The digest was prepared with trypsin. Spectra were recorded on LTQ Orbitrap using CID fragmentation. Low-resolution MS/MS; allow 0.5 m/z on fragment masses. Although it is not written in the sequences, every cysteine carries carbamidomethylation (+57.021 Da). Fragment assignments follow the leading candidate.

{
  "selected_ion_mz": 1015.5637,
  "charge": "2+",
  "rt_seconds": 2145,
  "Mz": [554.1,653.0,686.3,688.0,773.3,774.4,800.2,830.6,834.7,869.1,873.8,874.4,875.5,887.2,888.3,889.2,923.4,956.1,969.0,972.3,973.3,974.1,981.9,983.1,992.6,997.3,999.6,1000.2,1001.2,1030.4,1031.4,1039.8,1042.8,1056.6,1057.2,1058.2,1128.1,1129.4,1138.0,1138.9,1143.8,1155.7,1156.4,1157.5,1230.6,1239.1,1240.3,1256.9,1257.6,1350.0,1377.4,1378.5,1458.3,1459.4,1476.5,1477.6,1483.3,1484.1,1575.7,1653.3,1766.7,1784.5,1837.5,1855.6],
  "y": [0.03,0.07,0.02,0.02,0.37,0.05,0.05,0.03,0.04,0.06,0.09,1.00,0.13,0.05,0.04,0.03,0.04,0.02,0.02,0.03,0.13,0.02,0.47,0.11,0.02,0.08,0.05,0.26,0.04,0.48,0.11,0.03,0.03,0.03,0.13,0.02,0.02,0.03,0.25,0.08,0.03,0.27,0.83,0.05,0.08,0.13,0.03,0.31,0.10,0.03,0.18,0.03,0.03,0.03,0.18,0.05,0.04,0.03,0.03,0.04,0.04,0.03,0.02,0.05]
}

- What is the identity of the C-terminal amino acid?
  Residue: arginine (R).

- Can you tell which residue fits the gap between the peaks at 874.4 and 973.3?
  Observed 98.9, residue mass 99.1, matched to valine (V).

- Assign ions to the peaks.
  y7 at 773.3; y8 +T at 874.4; y9 +V at 973.3; y10 +G at 1030.4; y12 +SI at 1230.6; y13 +M[Oxidation] at 1377.4; y14 +V at 1476.5; y15 +V at 1575.7; y18^2 +AQA at 923.4; b6 at 554.1; b7 +V at 653.0; b8 +M[Oxidation] at 800.2; b9 +S at 887.2; b10 +I at 1000.2; b11 +G at 1057.2; b12 +V at 1156.4; b13 +T at 1257.6; b19 at 1855.6; y9-17 at 956.1; b9-18 at 869.1; b18-18 at 1766.7; a10 at 972.3; y7+i at 774.4; y8+i at 875.5; b9+i at 888.3; b10+i at 1001.2; y10+i at 1031.4; b11+i at 1058.2; b12+i at 1157.5; y13+i at 1378.5; y14+i at 1477.6

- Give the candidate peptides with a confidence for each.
  IAAQAVVM[Oxidation]SIGVTPETSLAR [confident]

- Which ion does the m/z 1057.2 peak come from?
  The ion at m/z 1057.2 is b11, corresponding to the first 11 residues (IAAQAVVMSIG), charge 1+.

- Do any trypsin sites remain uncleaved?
  No.

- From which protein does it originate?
  NADPH-dependent 2,4-dienoyl-CoA reductase/sulfur reductase-like enzyme (C8U37_10848, A0A2T5IKY5), residues 233 to 252.